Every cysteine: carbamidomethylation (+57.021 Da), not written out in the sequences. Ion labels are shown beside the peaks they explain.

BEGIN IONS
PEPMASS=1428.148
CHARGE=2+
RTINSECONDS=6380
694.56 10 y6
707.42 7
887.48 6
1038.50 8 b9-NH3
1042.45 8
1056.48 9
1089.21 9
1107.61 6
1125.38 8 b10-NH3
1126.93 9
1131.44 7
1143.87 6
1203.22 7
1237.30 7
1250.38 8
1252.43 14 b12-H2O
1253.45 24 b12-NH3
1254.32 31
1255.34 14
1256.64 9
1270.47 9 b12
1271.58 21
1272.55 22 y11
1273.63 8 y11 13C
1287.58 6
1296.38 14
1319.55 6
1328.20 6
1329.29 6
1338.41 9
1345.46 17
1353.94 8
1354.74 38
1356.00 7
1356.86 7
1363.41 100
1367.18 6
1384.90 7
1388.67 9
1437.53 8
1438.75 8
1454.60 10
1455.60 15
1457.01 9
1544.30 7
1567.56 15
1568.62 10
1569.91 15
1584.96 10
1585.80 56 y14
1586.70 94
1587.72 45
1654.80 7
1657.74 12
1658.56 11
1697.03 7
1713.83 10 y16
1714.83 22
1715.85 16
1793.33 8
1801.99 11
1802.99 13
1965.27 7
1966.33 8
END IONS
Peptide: DELANYGEYSGAPTDGQTYEYAKTVL
Match probability: 0.60
Competing matches: other (0.40)

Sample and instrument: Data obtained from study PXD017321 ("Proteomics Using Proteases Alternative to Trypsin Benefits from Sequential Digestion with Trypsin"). Organism(s): Schizosaccharomyces pombe OY26. Conditions of this sample: strain: oy26; material: whole cell lysate; extract: in-gel digest with AspN. Proteolysis was carried out with Asp-N. Fragmentation: CID; instrument: LTQ Orbitrap Elite. Fragments were measured at unit resolution, so match them within 0.5 m/z.